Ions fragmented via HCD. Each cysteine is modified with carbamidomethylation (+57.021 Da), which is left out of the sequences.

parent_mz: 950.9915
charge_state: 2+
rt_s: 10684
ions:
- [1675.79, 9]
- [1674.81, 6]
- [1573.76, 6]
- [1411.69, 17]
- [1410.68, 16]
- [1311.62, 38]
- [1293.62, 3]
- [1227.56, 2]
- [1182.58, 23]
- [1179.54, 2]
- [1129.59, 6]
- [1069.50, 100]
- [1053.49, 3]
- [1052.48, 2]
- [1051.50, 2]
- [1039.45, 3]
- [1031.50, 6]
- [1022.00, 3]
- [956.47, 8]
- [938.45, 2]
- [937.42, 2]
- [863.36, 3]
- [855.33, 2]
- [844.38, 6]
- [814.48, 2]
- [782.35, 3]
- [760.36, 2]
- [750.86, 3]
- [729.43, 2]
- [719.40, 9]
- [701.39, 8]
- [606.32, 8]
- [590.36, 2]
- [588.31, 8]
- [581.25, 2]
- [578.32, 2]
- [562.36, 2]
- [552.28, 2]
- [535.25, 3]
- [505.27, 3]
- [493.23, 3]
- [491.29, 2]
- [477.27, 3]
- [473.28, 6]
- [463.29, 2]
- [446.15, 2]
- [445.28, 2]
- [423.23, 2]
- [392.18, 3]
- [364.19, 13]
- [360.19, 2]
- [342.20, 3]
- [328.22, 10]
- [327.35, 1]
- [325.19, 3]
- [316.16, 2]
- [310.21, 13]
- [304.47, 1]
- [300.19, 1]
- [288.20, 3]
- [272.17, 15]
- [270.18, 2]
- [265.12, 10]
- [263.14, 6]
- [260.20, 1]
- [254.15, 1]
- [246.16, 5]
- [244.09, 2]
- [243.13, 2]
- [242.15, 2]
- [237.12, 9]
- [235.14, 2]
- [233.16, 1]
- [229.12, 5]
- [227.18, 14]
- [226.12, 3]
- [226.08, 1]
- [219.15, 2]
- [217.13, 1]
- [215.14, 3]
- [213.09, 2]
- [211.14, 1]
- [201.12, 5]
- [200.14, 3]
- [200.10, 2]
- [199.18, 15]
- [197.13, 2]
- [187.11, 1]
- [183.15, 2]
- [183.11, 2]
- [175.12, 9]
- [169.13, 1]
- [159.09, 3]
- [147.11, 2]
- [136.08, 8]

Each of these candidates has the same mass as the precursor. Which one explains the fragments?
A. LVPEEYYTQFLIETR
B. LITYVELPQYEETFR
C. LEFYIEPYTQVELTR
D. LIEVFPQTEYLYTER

(B)

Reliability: 99%
Annotation:
y8: 1069.50
y10: 1311.62
y9: 1182.58
y11+i: 1411.69
y11: 1410.68
a2: 199.18
b2: 227.18
b3-18: 310.21
int TYV: 364.19
int TY: 265.12
b3: 328.22
int TY-28: 237.12
b6: 719.40
y1: 175.12
b6-18: 701.39
imm Y: 136.08
y12: 1573.76
b4-18: 473.28
y6: 844.38
int YV: 263.14
y13: 1674.81
int VE-28: 201.12
int VE: 229.12
int IT: 215.14
int ITYV: 477.27
int TYVE: 493.23
y8(2+): 535.25
y10-18: 1293.62
int PQ: 226.12
int YVE: 392.18
int VEL: 342.20
int YVEL: 505.27
int LP-28: 183.15
b4: 491.29
y4: 552.28
y3: 423.23
int YV-28: 235.14
b5: 590.36
int EL: 243.13
a5: 562.36
b7-18: 814.48
a4: 463.29
int IT-18: 197.13
int LP: 211.14